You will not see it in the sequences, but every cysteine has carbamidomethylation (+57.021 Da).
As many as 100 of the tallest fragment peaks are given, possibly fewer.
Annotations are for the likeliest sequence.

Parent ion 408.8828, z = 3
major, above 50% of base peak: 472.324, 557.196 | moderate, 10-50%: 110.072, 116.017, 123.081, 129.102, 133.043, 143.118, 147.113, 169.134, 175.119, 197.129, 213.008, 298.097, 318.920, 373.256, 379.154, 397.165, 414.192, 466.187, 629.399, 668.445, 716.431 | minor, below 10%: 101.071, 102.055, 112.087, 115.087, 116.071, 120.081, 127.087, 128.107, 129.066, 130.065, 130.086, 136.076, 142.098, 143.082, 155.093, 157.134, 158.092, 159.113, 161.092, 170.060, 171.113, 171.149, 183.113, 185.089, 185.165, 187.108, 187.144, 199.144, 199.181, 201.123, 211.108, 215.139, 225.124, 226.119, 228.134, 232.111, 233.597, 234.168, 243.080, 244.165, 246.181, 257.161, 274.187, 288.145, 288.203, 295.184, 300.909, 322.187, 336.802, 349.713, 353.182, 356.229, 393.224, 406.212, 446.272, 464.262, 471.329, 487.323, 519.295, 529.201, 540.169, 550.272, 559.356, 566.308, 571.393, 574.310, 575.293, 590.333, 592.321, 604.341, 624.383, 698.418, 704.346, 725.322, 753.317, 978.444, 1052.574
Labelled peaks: y1 = 175.119 | y2 = 274.187 | y3 = 373.256 | y4 = 472.324 | y5 = 571.393 | y6 = 668.445 | b2 = 298.097 | b3 = 397.165 | b4 = 557.196 | b6 = 753.317 | y1-17 = 158.092 | y2-17 = 257.161 | y3-17 = 356.229 | b3-18 = 379.154 | a4 = 529.201 | a6 = 725.322 | internal PV-28 = 169.134 | internal VV-28 = 171.149 | internal PV = 197.129 | internal VV = 199.144 | immonium H = 110.072 | immonium R-17 = 112.087 | immonium C(cam) = 133.043
Call: HCVCPVVVVR
Certainty: 0.99
Matched intensity: 54% | Bonds covered: 8 of 9 | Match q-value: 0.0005 | Measured neutral mass: 1223.627 Da | Order not fixed by the main ion series: H1-C2

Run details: Species of origin: Nicotiana benthamiana. Sample conditions: material: leaf; extract: streptavidin-enriched biotinylated proteins; treatment: biotin labelling; method: Q Exactive HF, top7; pooled peak list. Proteins were cut into peptides with trypsin. The peak lists were processed by MaxQuant, which moves fragments of known charge to their 1+ m/z.